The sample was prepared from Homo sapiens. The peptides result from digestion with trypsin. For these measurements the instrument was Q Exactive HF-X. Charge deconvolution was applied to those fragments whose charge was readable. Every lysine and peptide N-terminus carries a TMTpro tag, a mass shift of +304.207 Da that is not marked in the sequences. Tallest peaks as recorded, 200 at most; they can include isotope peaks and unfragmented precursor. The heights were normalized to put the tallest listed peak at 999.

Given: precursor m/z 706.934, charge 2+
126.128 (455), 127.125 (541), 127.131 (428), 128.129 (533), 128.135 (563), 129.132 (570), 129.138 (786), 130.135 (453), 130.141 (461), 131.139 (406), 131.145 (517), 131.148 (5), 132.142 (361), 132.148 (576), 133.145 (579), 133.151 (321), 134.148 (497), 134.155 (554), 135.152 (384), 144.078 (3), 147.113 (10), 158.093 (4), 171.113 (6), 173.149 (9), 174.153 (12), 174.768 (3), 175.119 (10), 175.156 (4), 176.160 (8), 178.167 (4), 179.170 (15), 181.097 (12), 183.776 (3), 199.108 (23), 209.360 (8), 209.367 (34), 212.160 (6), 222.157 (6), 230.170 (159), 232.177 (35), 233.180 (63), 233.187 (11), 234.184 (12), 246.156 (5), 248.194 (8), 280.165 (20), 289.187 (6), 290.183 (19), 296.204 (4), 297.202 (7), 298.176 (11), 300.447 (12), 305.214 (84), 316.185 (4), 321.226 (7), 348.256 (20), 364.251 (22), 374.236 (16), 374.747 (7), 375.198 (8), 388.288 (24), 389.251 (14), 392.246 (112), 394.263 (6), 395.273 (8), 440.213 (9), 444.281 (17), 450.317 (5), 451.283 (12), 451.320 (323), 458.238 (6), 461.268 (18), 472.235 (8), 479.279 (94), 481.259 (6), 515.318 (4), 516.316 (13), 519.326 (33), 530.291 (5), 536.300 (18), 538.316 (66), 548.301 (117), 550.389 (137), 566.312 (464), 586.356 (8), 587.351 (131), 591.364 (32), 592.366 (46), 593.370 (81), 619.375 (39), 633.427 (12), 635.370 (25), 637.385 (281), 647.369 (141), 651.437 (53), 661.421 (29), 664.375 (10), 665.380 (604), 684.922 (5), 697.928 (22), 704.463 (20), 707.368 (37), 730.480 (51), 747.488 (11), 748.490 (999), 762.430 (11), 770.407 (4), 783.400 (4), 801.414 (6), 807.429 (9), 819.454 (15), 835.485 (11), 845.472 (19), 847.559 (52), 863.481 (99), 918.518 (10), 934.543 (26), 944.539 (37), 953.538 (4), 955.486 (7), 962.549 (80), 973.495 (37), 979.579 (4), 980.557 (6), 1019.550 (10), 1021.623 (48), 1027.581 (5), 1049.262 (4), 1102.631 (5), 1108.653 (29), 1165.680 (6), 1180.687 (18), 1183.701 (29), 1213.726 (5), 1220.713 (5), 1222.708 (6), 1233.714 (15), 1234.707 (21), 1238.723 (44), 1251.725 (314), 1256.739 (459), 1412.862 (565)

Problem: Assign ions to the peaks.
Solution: y1 at 451.320; y2 at 550.389; y3 at 651.437; y4 at 748.490; y4++ at 374.747; y5 at 847.559; y7 at 1021.623; b1 at 392.246; b2 at 479.279; b3 at 566.312; b4 at 665.380; b5 at 762.430; b6 at 863.481; b7 at 962.549; y3-H2O at 633.427; y4-H2O at 730.480; b2-H2O at 461.268; b3-H2O at 548.301; b4-H2O at 647.369; b6-H2O at 845.472; b7-H2O at 944.539; a1 at 364.251; a2 at 451.283; a3 at 538.316; a4 at 637.385; a6 at 835.485; p-H2O++ at 697.928; p at 1412.862; internal PT-CO at 171.113; internal PT-H2O at 181.097; internal PT at 199.108; internal VPT-H2O at 280.165; internal VPT at 298.176; intact tag at 305.214; reporter at 126.128; reporter at 127.125; reporter at 127.131; reporter at 128.129; reporter at 128.135; reporter at 129.132; reporter at 129.138; reporter at 130.135; reporter at 130.141; reporter at 131.139; reporter at 131.145; reporter at 131.148; reporter at 132.142; reporter at 132.148; reporter at 133.145; reporter at 133.151; reporter at 134.148; reporter at 134.155; reporter at 135.152

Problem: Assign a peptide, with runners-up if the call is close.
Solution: SSSVPTVK (99%)

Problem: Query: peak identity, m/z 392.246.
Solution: The annotation at m/z 392.246 is b1, which stands for the first residue (S), charge 1+.